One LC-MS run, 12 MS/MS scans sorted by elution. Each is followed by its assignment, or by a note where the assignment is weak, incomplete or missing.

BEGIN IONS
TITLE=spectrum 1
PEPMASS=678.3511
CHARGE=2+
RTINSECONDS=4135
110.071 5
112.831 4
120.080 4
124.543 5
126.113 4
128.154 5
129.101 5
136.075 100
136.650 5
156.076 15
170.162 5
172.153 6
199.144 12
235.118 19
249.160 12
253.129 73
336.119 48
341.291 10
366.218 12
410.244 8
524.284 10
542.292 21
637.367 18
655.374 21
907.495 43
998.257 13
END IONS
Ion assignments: 156.076 is y1+ +H; 253.129 is y2+ +P; 366.218 is y3+ +I; 907.495 is y9+; 336.119 is b3+ +GDY; 235.118 is y2-H2O+; 110.071 is imm H; 136.075 is imm Y
Assignment: GDYLGGTVQVIPH, 90%
Explained intensity: 65%
Precursor neutral mass: 1354.688 Da

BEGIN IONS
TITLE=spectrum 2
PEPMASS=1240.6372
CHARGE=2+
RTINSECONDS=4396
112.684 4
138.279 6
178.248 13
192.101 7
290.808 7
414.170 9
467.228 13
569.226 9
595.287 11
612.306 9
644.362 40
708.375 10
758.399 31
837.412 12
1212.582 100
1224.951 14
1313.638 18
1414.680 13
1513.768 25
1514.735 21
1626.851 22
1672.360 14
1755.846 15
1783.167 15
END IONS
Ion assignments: 644.362 is y6+; 758.399 is y7+ +N; 1212.582 is y11+; 1313.638 is y12+ +T; 1414.680 is y13+ +T; 1513.768 is y14+ +V; 1626.851 is y15+ +I; 1755.846 is y16+ +E; 612.306 is b6+; 467.228 is b5-NH3+; 595.287 is b6-NH3+; 708.375 is b7-NH3+; 837.412 is b8-NH3+; 414.170 is int NNGQ
Assignment: VVNNGQLEIVTTPNQDNPLTEGK, 65%; else VVNNGQLEIVTTPNQDNPITEGK, 25%
Precursor neutral mass: 2479.260 Da

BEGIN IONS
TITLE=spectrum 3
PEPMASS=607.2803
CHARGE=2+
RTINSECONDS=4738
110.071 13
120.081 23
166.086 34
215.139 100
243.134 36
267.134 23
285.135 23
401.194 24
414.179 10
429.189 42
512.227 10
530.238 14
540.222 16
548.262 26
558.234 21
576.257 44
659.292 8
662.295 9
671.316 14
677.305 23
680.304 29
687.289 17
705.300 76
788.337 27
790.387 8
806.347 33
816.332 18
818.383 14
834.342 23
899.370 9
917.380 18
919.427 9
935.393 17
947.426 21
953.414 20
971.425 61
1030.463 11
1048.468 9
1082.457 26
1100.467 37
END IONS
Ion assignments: 166.086 is y1+ +F; 267.134 is y2+ +T; 680.304 is y5+ +HFE; 971.425 is y8+ +GSF; 1100.467 is y9+ +E; 243.134 is b2+ +LE; 671.316 is b6+; 818.383 is b7+ +F; 947.426 is b8+ +E; 1048.468 is b9+ +T; 662.295 is y5-H2O+; 953.414 is y8-H2O+; 1082.457 is y9-H2O+; 1030.463 is b9-H2O+; 215.139 is a2+; 790.387 is a7+; 919.427 is a8+; 285.135 is int FH; 414.179 is int HFE; 429.189 is int GSFH; 110.071 is imm H; 120.081 is imm F
Assignment: LEGSFHFETF, 99%
Explained intensity: 57%
Precursor neutral mass: 1212.546 Da

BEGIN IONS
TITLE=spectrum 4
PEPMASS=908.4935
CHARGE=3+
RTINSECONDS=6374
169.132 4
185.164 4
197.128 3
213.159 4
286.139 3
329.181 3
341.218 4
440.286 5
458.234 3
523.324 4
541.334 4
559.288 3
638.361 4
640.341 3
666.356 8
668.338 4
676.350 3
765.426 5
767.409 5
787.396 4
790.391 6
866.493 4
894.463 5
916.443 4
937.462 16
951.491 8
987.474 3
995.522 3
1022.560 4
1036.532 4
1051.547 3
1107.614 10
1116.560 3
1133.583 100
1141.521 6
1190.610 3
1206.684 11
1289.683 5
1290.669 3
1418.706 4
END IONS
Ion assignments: 676.350 is y6+; 790.391 is y7+ +N; 937.462 is y8+ +F; 1036.532 is y9+ +V; 1133.583 is y10+ +P; 1289.683 is y12+ +GV; 1418.706 is y13+ +E; 213.159 is b2+ +IV; 341.218 is b4+ +AG; 440.286 is b5+ +V; 541.334 is b6+ +T; 1107.614 is b12+; 1206.684 is b13+ +V; 329.181 is y3-H2O+; 1116.560 is y10-NH3+; 523.324 is b6-H2O+; 185.164 is a2+; 169.132 is int VP-CO; 197.128 is int VP; 286.139 is int VEG; 559.288 is int PVFNT
Assignment: IVAGVTPGK[Acetyl]GGQVVEGVPVFNTVEEAK, 90%
Explained intensity: 71%
Precursor neutral mass: 2722.459 Da

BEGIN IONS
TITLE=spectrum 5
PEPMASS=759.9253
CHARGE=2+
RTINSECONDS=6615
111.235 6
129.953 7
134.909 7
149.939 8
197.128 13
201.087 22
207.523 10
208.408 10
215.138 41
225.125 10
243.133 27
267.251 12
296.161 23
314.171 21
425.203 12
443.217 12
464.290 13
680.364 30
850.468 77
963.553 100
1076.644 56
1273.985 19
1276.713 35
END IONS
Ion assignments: 464.290 is y4+; 680.364 is y6+ +SE; 850.468 is y7+ +K[Acetyl]; 963.553 is y8+ +L; 1076.644 is y9+ +I; 1276.713 is y11+ +AE; 243.133 is b2+ +EI; 314.171 is b3+ +A; 443.217 is b4+ +E; 225.125 is b2-H2O+; 296.161 is b3-H2O+; 425.203 is b4-H2O+; 215.138 is a2+; 201.087 is int AE
Assignment: EIAEILK[Acetyl]SEGFIK, 90%
Explained intensity: 84%
Precursor neutral mass: 1517.836 Da

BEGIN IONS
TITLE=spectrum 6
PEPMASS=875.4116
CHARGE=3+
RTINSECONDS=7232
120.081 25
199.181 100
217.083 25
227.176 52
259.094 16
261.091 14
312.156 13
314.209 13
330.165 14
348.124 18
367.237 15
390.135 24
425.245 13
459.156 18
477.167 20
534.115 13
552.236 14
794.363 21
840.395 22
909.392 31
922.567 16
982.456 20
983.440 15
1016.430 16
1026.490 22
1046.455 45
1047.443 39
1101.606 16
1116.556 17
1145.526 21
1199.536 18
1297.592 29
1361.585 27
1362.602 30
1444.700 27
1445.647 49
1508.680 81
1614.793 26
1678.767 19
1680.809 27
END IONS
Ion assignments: 552.236 is y4+; 794.363 is y6+ +LE; 909.392 is y7+ +D; 1046.455 is y8+ +H; 1145.526 is y9+ +V; 1361.585 is y11+ +TD; 1508.680 is y12+ +F; 1678.767 is y14+ +GI; 227.176 is b2+ +IL; 314.209 is b3+ +S; 982.456 is y8-CH4SO+; 1297.592 is y11-CH4SO+; 425.245 is b4-H2O+; 199.181 is a2+; 217.083 is int SE; 259.094 is int EE; 261.091 is int EM; 312.156 is int LSE-H2O; 330.165 is int LSE; 348.124 is int SEM; 390.135 is int EME; 477.167 is int SEME; 120.081 is imm F
Assignment: ILSEMEEIGIFTDVHDLEEM[Oxidation]EK via the M+1 peak, 90%
Explained intensity: 63%
Precursor neutral mass: 2623.213 Da (M+1 peak)

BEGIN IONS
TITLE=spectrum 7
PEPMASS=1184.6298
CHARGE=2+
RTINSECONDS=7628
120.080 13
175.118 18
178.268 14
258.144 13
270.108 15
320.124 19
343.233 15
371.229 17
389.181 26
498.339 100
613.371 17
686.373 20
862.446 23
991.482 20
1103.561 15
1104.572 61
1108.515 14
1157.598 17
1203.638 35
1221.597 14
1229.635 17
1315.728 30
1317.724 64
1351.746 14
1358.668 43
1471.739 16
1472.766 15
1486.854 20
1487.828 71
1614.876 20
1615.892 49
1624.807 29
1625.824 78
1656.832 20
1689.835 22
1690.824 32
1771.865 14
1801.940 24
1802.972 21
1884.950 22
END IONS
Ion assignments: 175.118 is y1+ +R; 498.339 is y4+ +PII; 613.371 is y5+ +D; 1229.635 is y11+; 1358.668 is y12+ +E; 1471.739 is y13+ +I; 1656.832 is y15+ +NA; 1771.865 is y16+ +D; 1884.950 is y17+ +L; 258.144 is b3+ +SIG; 371.229 is b4+ +I; 343.233 is a4+
Assignment: SIGIILDNAIEASTEIDDPIIR, 99%
Explained intensity: 28%
Precursor neutral mass: 2367.245 Da

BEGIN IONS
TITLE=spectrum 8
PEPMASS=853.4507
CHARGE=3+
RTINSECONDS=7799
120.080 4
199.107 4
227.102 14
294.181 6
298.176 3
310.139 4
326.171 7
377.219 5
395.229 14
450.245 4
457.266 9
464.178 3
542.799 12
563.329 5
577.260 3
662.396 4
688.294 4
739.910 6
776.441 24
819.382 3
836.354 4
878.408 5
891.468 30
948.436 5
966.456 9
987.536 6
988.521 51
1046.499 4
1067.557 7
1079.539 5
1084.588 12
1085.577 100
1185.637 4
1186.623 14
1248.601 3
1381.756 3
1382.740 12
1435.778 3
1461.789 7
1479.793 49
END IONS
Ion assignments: 450.245 is y4+; 563.329 is y5+ +I; 662.396 is y6+ +V; 776.441 is y7+ +N; 891.468 is y8+ +N[Deamidated]; 988.521 is y9+ +P; 1085.577 is y10+ +P; 1186.623 is y11+ +T; 1382.740 is y13+ +PV; 1479.793 is y14+ +P; 577.260 is b5+; 819.382 is b7+ +IE; 966.456 is b8+ +F; 1079.539 is b9+ +L; 1461.789 is y14-H2O+; 948.436 is b8-H2O+; 199.107 is int TP; 294.181 is int PPV; 298.176 is int PVT; 310.139 is int PPN[Deamidated]; 395.229 is int PPVT; 464.178 is int SFND; 120.080 is imm F
Assignment: ISFNDIEFLPPVTPPN[Deamidated]NVIAFGR, 95%
Explained intensity: 77%
Precursor neutral mass: 2557.330 Da

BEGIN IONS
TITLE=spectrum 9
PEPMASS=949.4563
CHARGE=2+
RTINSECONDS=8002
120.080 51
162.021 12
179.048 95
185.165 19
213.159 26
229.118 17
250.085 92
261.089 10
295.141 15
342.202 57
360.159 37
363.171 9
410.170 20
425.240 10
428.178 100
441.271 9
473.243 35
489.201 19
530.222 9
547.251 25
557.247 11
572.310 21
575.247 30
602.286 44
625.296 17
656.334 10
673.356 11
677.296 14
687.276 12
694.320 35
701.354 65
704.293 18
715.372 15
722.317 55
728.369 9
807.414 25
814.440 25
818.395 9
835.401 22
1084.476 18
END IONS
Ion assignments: 179.048 is y1+ +C[Carbamidomethyl]; 250.085 is y2+ +A; 363.171 is y3+ +I; 1084.476 is y9+; 213.159 is b2+ +LV; 342.202 is b3+ +E; 473.243 is b4+ +M; 572.310 is b5+ +V; 701.354 is b6+ +E; 814.440 is b7+ +I; 185.165 is a2+; 673.356 is a6+; 229.118 is int VE; 261.089 is int EM; 360.159 is int VEM; 410.170 is int DFF; 428.178 is int PTND; 489.201 is int EMVE; 575.247 is int PTNDF; 722.317 is int PTNDFF; 120.080 is imm F
Assignment: LVEMVEIPTNDFFIAC[Carbamidomethyl], 99%
Explained intensity: 72%
Precursor neutral mass: 1896.898 Da

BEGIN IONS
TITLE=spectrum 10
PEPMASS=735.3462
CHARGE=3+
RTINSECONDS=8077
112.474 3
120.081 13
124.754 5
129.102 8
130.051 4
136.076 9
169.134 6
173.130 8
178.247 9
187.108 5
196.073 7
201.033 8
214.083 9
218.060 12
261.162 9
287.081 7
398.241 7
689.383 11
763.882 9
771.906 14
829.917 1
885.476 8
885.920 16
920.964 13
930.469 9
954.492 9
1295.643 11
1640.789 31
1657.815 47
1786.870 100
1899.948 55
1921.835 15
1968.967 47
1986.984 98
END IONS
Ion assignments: -
Assignment: unidentified
Precursor neutral mass: 2203.017 Da

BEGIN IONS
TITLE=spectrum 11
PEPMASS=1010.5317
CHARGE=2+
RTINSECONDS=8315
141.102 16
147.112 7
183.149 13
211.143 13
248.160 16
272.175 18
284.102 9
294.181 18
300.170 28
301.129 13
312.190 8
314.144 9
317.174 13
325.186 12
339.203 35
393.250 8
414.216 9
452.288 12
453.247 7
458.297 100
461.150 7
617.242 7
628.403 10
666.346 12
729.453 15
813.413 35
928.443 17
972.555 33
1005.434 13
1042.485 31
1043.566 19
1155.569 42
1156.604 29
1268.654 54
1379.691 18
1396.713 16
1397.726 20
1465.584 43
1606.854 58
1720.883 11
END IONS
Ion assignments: 147.112 is y1+ +K; 294.181 is y2+ +F; 393.250 is y3+ +V; 666.346 is y6+ +GTD; 813.413 is y7+ +F; 928.443 is y8+ +D; 1042.485 is y9+ +N; 1155.569 is y10+ +L; 1268.654 is y11+ +I; 1396.713 is y12+ +Q; 1606.854 is y14+ +PL; 1720.883 is y15+ +N; 300.170 is b2+ +IW; 414.216 is b3+ +N; 1379.691 is y12-NH3+; 272.175 is a2+; 183.149 is int PL-CO; 211.143 is int PL; 301.129 is int WN; 325.186 is int NPL; 339.203 is int PLQ; 452.288 is int PLQI; 453.247 is int NPLQ; 1397.726 is y12+ M+1
Assignment: IWNPLQILNDFGTDVFK, 99%
Explained intensity: 59%
Precursor neutral mass: 2019.049 Da

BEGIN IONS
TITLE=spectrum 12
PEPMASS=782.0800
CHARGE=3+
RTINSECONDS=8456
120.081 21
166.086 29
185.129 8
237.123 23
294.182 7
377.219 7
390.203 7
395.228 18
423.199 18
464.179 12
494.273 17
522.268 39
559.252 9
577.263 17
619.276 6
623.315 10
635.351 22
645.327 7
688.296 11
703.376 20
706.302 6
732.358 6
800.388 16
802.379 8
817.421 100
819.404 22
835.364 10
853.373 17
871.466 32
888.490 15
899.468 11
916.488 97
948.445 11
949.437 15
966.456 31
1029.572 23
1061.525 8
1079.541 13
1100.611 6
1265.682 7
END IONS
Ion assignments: 166.086 is y1+ +F; 237.123 is y2+ +A; 871.466 is y8+; 1265.682 is y12+; 577.263 is b5+; 966.456 is b8+ +IEF; 1079.541 is b9+ +L; 559.252 is b5-H2O+; 948.445 is b8-H2O+; 949.437 is b8-NH3+; 1061.525 is b9-H2O+; 294.182 is int PPV; 390.203 is int IEF; 395.228 is int PPVT; 423.199 is int PPNN; 464.179 is int SFND; 522.268 is int PPNNV; 635.351 is int PPNNVI; 120.081 is imm F
Assignment: ISFNDIEFLPPVTPPNNVIAF, 90%
Explained intensity: 44%
Precursor neutral mass: 2343.218 Da

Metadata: Material from Staphylococcus aureus was analysed. The proteins underwent trypsin digestion. Spectra were acquired on Orbitrap Fusion Lumos.